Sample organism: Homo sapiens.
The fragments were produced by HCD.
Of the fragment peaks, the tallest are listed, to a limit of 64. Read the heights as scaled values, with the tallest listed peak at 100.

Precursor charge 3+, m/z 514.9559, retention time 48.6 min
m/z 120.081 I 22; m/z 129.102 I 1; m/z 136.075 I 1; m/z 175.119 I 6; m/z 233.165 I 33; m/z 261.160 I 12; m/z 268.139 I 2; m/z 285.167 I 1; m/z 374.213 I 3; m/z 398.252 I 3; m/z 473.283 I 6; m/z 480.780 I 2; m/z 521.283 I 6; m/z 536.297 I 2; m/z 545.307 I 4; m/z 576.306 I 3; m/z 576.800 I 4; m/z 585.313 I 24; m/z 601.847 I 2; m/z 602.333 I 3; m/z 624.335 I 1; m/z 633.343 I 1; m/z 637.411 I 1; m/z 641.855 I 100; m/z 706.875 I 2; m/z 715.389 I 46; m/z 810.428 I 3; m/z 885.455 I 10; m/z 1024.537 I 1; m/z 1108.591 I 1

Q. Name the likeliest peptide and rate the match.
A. LFLQRPWEVAQR
ID confidence: confident

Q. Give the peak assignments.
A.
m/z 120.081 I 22 immonium F; m/z 129.102 I 1 ?; m/z 136.075 I 1 ?; m/z 175.119 I 6 y1; m/z 233.165 I 33 a2; m/z 261.160 I 12 b2; m/z 268.139 I 2 ?; m/z 285.167 I 1 y2-H2O; m/z 374.213 I 3 y3; m/z 398.252 I 3 internal-LQR; m/z 473.283 I 6 y4; m/z 480.780 I 2 ?; m/z 521.283 I 6 y8++; m/z 536.297 I 2 ?; m/z 545.307 I 4 ?; m/z 576.306 I 3 y9-H2O++; m/z 576.800 I 4 y9-NH3++; m/z 585.313 I 24 y9++; m/z 601.847 I 2 ?; m/z 602.333 I 3 ?; m/z 624.335 I 1 ?; m/z 633.343 I 1 y10-NH3++; m/z 637.411 I 1 ?; m/z 641.855 I 100 y10++; m/z 706.875 I 2 y11-NH3++; m/z 715.389 I 46 y11++; m/z 810.428 I 3 ?; m/z 885.455 I 10 y7; m/z 1024.537 I 1 y8-NH3; m/z 1108.591 I 1 ?